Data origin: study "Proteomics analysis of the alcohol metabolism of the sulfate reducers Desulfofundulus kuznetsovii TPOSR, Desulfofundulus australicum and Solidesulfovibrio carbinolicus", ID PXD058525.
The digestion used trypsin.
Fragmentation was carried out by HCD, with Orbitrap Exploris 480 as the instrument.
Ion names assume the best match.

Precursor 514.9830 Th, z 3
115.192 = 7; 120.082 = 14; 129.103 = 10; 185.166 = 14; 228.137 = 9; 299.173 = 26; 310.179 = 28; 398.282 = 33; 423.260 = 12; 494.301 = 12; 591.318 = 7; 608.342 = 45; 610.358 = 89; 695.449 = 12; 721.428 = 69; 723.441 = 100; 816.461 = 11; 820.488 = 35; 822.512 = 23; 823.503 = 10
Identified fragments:
  723.44 b7
  610.36 b6
  721.43 y6
  608.34 y5
  820.49 y7
  398.28 b4
  310.18 y2
  299.17 internal-INA
  822.51 b8
  695.45 a7
  423.26 y3
  494.30 y4
  129.10 y1-H2O
  228.14 internal-IN
  591.32 y5-NH3
Shortlist:
* KGVIPDIVINALYK 0.99
Mods: none; Molecular formula: C73H123N17O19; Calculated mass: 1541.9181 Da; Precursor error: +5.9 ppm; Bond coverage: 8 of 13; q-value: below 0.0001; Source protein: DNA gyrase subunit A (gyrA, A0A4P6HF42); Residues: 302-315; Precursor neutral mass: 1541.927 Da